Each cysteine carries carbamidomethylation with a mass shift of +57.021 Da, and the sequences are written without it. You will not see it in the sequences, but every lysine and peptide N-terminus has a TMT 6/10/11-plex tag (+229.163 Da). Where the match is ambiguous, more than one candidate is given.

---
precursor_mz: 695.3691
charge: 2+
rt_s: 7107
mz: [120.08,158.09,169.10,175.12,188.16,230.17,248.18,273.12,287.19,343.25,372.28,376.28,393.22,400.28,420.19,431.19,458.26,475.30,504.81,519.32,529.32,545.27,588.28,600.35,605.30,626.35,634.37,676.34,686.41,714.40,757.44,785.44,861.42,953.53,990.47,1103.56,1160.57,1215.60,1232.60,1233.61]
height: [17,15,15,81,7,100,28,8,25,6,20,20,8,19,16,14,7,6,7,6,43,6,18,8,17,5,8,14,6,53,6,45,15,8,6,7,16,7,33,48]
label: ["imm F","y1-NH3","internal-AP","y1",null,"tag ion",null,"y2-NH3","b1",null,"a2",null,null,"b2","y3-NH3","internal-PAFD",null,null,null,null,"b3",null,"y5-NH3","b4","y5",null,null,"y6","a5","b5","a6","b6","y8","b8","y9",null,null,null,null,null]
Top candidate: GLEANAPAFDR
Probability correct: 0.99
Precursor mass error: -1.1 ppm; Cleavages seen: 8 of 10; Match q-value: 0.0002; Precursor neutral mass: 1388.724 Da; Residues the ladder does not order: P7-A8, F9-D10

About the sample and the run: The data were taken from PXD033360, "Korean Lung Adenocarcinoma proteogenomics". Organism(s): Homo sapiens. Sample conditions: material: lung tissue; clinical group: never-smoker lung adenocarcinoma without EGFR or ALK alteration; extract: tryptic peptides, high-pH reversed-phase fraction, global proteome; fraction: 4. Digestion: trypsin. MS2 spectra: HCD, acquired on Q Exactive.